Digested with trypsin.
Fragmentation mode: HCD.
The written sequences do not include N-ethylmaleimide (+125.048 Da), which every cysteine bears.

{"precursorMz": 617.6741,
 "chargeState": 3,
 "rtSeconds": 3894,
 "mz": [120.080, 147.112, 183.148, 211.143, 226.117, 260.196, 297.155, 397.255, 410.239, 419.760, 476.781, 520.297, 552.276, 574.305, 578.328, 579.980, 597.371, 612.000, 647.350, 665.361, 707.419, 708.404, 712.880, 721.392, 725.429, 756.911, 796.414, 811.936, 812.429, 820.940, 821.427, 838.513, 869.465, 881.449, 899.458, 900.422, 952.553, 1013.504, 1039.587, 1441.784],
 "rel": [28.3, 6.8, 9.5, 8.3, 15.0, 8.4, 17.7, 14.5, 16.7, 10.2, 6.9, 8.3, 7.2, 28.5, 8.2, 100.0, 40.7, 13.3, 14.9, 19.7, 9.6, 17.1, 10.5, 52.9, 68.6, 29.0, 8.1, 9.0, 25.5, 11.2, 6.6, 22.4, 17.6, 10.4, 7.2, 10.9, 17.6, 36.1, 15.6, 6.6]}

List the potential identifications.
IPQAPASFSNIQSLHLK (confidence 0.99)

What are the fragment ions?
147.11 (y1) | 260.20 (y2) | 397.26 (y3) | 597.37 (y5) | 725.43 (y6) | 838.51 (y7) | 419.76 (y7++) | 952.55 (y8) | 476.78 (y8++) | 1039.59 (y9) | 520.30 (y9++) | 1441.78 (y13) | 721.39 (y13++) | 756.91 (y14++) | 820.94 (y15++) | 869.47 (y16++) | 579.98 (y16+++) | 211.14 (b2) | 410.24 (b4) | 578.33 (b6) | 665.36 (b7) | 812.43 (b8) | 899.46 (b9) | 1013.50 (b10) | 796.41 (b15++) | 707.42 (y6-H2O) | 708.40 (y6-NH3) | 712.88 (y13-NH3++) | 811.94 (y15-H2O++) | 647.35 (b7-H2O) | 881.45 (b9-H2O) | 183.15 (a2) | 612.00 (prec-NH3+++) | 226.12 (PQ internal) | 297.16 (PQA internal) | 552.28 (PQAPAS internal) | 120.08 (imm F)